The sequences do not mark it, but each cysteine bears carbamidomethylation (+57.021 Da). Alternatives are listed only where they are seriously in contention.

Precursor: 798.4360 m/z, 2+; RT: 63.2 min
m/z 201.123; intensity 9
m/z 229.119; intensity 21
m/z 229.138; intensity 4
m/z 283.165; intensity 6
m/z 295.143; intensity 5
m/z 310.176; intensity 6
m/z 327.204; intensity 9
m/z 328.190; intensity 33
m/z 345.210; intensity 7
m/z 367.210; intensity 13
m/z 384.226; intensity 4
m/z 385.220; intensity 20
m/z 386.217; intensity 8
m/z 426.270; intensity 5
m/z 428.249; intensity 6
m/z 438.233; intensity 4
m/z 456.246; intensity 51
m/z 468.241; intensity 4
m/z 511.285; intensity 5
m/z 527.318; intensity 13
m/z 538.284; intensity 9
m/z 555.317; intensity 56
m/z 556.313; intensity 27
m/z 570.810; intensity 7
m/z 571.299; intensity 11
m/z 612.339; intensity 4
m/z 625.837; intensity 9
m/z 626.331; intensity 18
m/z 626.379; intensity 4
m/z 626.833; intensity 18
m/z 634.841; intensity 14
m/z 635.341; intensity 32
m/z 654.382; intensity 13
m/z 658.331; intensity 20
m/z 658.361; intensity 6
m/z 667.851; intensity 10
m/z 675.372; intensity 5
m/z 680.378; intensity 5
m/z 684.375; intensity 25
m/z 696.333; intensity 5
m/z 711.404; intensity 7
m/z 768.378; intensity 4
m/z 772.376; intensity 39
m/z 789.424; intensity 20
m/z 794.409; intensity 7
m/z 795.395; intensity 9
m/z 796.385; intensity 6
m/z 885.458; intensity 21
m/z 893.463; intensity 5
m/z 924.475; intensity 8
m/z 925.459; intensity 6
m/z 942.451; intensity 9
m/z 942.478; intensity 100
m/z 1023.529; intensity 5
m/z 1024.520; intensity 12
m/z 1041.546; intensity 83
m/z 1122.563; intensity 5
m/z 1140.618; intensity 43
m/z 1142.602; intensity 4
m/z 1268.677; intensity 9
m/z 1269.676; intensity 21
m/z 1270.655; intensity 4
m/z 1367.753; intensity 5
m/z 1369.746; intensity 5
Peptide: DIVQVVGLNSWHTK
Match confidence: high
Observed mass: 1594.857 Da
Fragment ions:
m/z 201.123; intensity 9; assignment a2
m/z 229.119; intensity 21; assignment b2
m/z 229.138; intensity 4; assignment none
m/z 283.165; intensity 6; assignment none
m/z 295.143; intensity 5; assignment none
m/z 310.176; intensity 6; assignment b3-H2O
m/z 327.204; intensity 9; assignment int. VQV
m/z 328.190; intensity 33; assignment b3
m/z 345.210; intensity 7; assignment none
m/z 367.210; intensity 13; assignment y3-H2O
m/z 384.226; intensity 4; assignment int. QVVG
m/z 385.220; intensity 20; assignment y3
m/z 386.217; intensity 8; assignment none
m/z 426.270; intensity 5; assignment int. VQVV
m/z 428.249; intensity 6; assignment a4
m/z 438.233; intensity 4; assignment b4-H2O
m/z 456.246; intensity 51; assignment b4
m/z 468.241; intensity 4; assignment none
m/z 511.285; intensity 5; assignment none
m/z 527.318; intensity 13; assignment a5
m/z 538.284; intensity 9; assignment b5-NH3
m/z 555.317; intensity 56; assignment b5
m/z 556.313; intensity 27; assignment none
m/z 570.810; intensity 7; assignment y10++
m/z 571.299; intensity 11; assignment y4
m/z 612.339; intensity 4; assignment none
m/z 625.837; intensity 9; assignment y11-H2O++
m/z 626.331; intensity 18; assignment y11-NH3++
m/z 626.379; intensity 4; assignment none
m/z 626.833; intensity 18; assignment y11-NH3++ M+1
m/z 634.841; intensity 14; assignment y11++
m/z 635.341; intensity 32; assignment none
m/z 654.382; intensity 13; assignment b6
m/z 658.331; intensity 20; assignment y5
m/z 658.361; intensity 6; assignment none
m/z 667.851; intensity 10; assignment none
m/z 675.372; intensity 5; assignment y12-H2O++
m/z 680.378; intensity 5; assignment none
m/z 684.375; intensity 25; assignment y12++
m/z 696.333; intensity 5; assignment none
m/z 711.404; intensity 7; assignment b7
m/z 768.378; intensity 4; assignment none
m/z 772.376; intensity 39; assignment y6
m/z 789.424; intensity 20; assignment parent-H2O++
m/z 794.409; intensity 7; assignment none
m/z 795.395; intensity 9; assignment none
m/z 796.385; intensity 6; assignment none
m/z 885.458; intensity 21; assignment y7
m/z 893.463; intensity 5; assignment none
m/z 924.475; intensity 8; assignment y8-H2O
m/z 925.459; intensity 6; assignment y8-NH3
m/z 942.451; intensity 9; assignment none
m/z 942.478; intensity 100; assignment y8
m/z 1023.529; intensity 5; assignment y9-H2O
m/z 1024.520; intensity 12; assignment y9-NH3
m/z 1041.546; intensity 83; assignment y9
m/z 1122.563; intensity 5; assignment none
m/z 1140.618; intensity 43; assignment y10
m/z 1142.602; intensity 4; assignment none
m/z 1268.677; intensity 9; assignment y11
m/z 1269.676; intensity 21; assignment none
m/z 1270.655; intensity 4; assignment none
m/z 1367.753; intensity 5; assignment y12
m/z 1369.746; intensity 5; assignment none

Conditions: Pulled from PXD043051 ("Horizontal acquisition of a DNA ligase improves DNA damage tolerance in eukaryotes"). In terms of species, the sample is from Adineta vaga. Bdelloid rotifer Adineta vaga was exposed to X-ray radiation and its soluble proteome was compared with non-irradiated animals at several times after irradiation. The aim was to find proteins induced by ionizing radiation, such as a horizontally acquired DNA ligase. Sample conditions: material: whole animal soluble protein extract. The proteins had been digested by trypsin. Source instrument: timsTOF Pro.